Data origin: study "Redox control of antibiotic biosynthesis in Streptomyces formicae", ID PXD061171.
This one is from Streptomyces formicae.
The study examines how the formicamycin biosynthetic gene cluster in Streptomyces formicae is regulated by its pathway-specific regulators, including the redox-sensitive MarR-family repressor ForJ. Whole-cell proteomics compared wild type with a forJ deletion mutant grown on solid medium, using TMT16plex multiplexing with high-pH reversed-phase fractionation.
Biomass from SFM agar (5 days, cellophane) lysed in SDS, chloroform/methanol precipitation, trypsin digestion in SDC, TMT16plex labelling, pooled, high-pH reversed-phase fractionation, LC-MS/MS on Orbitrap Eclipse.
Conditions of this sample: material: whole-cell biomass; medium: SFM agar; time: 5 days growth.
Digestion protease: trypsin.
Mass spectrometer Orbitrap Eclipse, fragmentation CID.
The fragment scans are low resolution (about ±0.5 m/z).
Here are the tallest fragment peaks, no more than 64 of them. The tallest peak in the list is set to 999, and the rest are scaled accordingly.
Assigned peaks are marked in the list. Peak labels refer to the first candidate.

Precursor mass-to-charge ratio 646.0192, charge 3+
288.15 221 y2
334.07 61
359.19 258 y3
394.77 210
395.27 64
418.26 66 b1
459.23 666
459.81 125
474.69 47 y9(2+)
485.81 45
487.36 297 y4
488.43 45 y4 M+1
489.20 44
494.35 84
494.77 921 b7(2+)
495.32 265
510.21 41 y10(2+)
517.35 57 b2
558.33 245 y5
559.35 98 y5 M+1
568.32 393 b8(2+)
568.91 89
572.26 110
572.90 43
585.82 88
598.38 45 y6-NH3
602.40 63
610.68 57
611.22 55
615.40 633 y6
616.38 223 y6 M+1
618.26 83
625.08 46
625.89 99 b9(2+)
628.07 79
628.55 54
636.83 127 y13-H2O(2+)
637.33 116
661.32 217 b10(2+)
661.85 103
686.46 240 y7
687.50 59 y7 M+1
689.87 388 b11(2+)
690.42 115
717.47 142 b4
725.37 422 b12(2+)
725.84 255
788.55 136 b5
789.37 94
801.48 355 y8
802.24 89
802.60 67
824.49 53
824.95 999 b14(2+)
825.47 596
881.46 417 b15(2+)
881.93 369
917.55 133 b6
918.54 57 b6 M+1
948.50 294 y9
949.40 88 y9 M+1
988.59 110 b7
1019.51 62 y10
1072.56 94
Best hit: (tmtpro)-IVEAAEAFDAGAQALR (confidence 99%)
Modifications: a TMTpro tag on the N-terminus | Matched intensity: 65% | Order not shown by the fragments: E3-A4